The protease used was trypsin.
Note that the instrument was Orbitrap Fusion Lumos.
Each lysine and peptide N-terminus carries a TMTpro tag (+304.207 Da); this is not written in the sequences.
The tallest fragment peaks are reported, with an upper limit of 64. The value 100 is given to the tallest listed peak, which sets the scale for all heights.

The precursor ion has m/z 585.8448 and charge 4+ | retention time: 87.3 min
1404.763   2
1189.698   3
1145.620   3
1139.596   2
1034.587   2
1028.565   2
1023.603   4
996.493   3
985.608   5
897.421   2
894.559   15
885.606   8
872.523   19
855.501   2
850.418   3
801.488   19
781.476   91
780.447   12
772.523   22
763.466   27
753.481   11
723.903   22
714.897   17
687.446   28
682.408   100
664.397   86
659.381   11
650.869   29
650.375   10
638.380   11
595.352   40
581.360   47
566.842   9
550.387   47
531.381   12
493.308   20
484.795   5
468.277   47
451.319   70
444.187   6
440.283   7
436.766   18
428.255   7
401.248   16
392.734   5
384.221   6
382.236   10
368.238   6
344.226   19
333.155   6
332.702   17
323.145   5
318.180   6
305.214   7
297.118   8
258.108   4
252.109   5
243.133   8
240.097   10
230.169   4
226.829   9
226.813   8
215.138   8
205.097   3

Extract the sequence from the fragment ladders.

Given a precursor m/z of 585.8448 and a charge of 4+, the neutral mass equals 2339.350 Da.

y-ion ladder, read starting at the C-terminus, from H2O plus a proton (19.018):
y1 451.319: +432.301 = K(+304.21)
y2 550.387: +99.068 = V
y3 687.446: +137.059 = H
y4 801.488: +114.042 = N
y5 872.523: +71.035 = A
y6 985.608: +113.085 = L/I
y8 1189.698: +204.090 = perhaps F + G (order unknown)
The last y ion falls 1150.66 short of MH+, which corresponds to residues not identified by this step

Take a proton (1.007) as the start and read the b series from the N-terminus:
b1 468.277: +467.270 = Y with the terminal +304.21
b2 581.360: +113.083 = L/I
b3 682.408: +101.048 = T
b4 781.476: +99.068 = V
b5 894.559: +113.083 = L/I
b6 1023.603: +129.044 = E

b 1023.603 plus y 1189.698 differs from the neutral mass plus two protons by 128.06 = Q

From these steps alone: YLTVLEQ<204.090>LANHVK. Leu and Ile weigh the same, so both are written L.

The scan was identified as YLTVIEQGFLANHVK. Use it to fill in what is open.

204.090 = GF (calculated 204.090)
Whole peptide: calculated 2339.350 Da, measured 2339.350.

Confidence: 0.99
Peaks accounted for: internal GF = 205.10 | internal LT = 215.14 | internal EQ-H2O = 240.10 | internal IE = 243.13 | internal NH = 252.11 | internal EQ = 258.11 | intact tag = 305.21 | internal GFL = 318.18 | internal ANH = 323.15 | internal QGF = 333.16 | y(3)++ = 344.23 | y(4)-NH3++ = 392.73 | y(4)++ = 401.25 | y(5)-NH3++ = 428.26 | y(5)++ = 436.77 | a(1) = 440.28 | y(1) = 451.32 | b(1) = 468.28 | y(6)-NH3++ = 484.80 | y(6)++ = 493.31 | y(2) = 550.39 | y(7)++ = 566.84 | b(2) = 581.36 | y(8)++ = 595.35 | y(9)-NH3++ = 650.87 | y(9)++ = 659.38 | b(3)-H2O = 664.40 | b(3) = 682.41 | y(3) = 687.45 | y(10)-H2O++ = 714.90 | y(10)++ = 723.90 | a(4) = 753.48 | b(4)-H2O = 763.47 | y(11)++ = 780.45 | b(4) = 781.48 | y(4) = 801.49 | y(5)-NH3 = 855.50 | y(5) = 872.52 | b(5) = 894.56 | y(6) = 985.61 | b(6) = 1023.60 | y(8) = 1189.70